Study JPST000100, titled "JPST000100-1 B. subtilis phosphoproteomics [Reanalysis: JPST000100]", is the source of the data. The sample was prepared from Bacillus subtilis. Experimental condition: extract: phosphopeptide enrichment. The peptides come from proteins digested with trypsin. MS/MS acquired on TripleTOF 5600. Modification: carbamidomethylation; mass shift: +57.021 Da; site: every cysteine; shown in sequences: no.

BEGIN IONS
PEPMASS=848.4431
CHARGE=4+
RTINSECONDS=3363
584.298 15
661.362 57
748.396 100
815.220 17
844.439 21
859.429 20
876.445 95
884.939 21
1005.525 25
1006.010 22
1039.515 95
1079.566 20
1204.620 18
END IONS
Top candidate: GVM(+15.99)IEHRQVHHLVESLQQTIYQSGSQTLR
P(correct): 60%
Competing matches: none found
Explained peaks:
y7	748.396
y8	876.445
y9	1039.515
y6	661.362
b17^2	1005.525
b15^2	884.939
y8-17	859.429